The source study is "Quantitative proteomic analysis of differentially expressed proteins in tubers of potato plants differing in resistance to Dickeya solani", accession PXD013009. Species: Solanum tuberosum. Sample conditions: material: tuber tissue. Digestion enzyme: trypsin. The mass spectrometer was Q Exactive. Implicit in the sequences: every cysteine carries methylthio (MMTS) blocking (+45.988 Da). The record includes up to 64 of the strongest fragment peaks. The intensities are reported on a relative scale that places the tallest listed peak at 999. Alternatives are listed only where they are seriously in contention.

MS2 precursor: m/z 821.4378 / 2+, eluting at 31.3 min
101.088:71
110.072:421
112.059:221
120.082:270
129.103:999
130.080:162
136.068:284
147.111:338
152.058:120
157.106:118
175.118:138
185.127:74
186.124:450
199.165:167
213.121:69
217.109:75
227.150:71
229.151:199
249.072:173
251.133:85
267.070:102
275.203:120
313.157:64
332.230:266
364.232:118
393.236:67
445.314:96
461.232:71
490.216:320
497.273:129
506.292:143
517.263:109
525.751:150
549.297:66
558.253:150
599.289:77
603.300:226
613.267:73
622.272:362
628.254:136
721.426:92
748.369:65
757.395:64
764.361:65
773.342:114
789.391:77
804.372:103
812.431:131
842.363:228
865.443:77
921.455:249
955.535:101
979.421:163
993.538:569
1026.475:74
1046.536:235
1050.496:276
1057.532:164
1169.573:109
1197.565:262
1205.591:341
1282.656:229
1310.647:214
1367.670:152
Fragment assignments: 147.111 [y1], 332.230 [y3], 445.314 [y4], 721.426 [y6], 393.236 [b3], 921.455 [b8], 461.232 [b8++], 1050.496 [b9], 525.751 [b9++], 1197.565 [b10], 599.289 [b10++], 1310.647 [b11], 1367.670 [b12], 129.103 [y1-H2O], 1169.573 [a10], 1282.656 [a11], 812.431 [precursor-H2O++], 110.072 [imm(H)], 120.082 [imm(F)]
Candidates, best first:
* RHVIGENDEFIGKK, probability 99%
PTMs: none
Elemental formula: C72H116N22O22
Calculated monoisotopic mass: 1640.8635 Da
Intensity explained: 39%
Bond coverage: 7 of 13
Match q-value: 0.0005
Observed mass: 1640.861 Da
Order taken from the database: R1-V3, I4-D8